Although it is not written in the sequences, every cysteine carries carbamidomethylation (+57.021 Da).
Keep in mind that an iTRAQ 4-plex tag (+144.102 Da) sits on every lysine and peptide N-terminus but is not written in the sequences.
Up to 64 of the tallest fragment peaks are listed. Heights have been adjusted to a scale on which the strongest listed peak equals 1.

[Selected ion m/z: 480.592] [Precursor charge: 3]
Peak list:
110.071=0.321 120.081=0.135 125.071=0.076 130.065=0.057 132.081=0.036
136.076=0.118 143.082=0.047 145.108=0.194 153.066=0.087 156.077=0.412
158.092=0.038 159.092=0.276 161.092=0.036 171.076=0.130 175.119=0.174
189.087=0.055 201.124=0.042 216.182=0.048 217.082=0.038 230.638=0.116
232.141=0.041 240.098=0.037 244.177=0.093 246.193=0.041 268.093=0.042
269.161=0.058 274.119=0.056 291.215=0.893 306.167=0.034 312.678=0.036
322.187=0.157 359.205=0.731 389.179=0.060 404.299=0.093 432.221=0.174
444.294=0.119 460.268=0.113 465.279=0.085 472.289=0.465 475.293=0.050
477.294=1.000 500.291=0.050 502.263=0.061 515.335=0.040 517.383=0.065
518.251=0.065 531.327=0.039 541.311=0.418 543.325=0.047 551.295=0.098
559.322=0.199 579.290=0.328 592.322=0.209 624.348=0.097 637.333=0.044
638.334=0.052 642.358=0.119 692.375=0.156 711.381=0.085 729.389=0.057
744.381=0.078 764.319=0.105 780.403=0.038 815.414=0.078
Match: VDLSTSTDWK [confident]
Molecular formula: C58[13C]6H102N14[15N]2O21 | Theoretical neutral mass: 1438.7547 Da | Explained intensity: 60% | Bond coverage: 8 of 9 | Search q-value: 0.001 | Protein match: ADP-ribose glycohydrolase MACROD1 (Macrod1, Q922B1) | Residues: 85-94 | Taxon: Mus musculus
Explained peaks:
m/z 145.108: tag ion
m/z 159.092: immonium W
m/z 161.092: int. ST-CO
m/z 171.076: int. ST-H2O
m/z 189.087: int. ST
m/z 201.124: int. LS
m/z 216.182: a1
m/z 217.082: int. TD
m/z 230.638: y2-NH3++
m/z 244.177: b1
m/z 291.215: y1
m/z 359.205: b2
m/z 432.221: y6-H2O++
m/z 444.294: a3
m/z 460.268: y2-NH3
m/z 472.289: b3
m/z 477.294: y2
m/z 531.327: a4
m/z 541.311: b4-H2O
m/z 559.322: b4
m/z 592.322: y3
m/z 642.358: b5-H2O
m/z 729.389: b6-H2O
m/z 780.403: y5

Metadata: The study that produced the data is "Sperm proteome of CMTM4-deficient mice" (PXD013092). The sample under study is from Mus musculus. Sample details: material: sperm; itraq mix: Cmtm4 knockout and wild type. The digesting enzyme was trypsin. Measurements were performed with Q Exactive as the instrument.